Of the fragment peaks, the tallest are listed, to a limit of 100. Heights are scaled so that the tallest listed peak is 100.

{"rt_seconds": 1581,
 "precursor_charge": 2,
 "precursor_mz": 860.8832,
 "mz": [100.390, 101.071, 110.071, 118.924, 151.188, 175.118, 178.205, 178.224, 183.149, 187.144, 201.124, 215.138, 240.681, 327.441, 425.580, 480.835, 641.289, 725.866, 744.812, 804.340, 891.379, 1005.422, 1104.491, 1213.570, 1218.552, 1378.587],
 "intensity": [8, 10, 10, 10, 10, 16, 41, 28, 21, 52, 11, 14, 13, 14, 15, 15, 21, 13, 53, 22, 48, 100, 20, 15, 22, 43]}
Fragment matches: 101.071 [Imm-Q]; 175.118 [y1]; 187.144 [a2]; 215.138 [b2]; 641.289 [y5]; 744.812 [y12-H2O^2]; 804.340 [y6]; 891.379 [y7]; 1005.422 [y8]; 1104.491 [y9]
Possible identities:
  TLQC[Carbamidomethyl]NVNSYSSYER	0.99
Formula: C71H109N21O27S
Monoisotopic mass: 1719.7522 Da
Error: -0.2 ppm
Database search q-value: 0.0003
Measured neutral mass: 1719.752 Da

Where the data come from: Conditions of this sample: run type: standard; material: synthetic tryptic peptide pool. The fragmentation method was HCD, and the measurements were made on Orbitrap Fusion ETD. These are synthetic peptides, not a digest.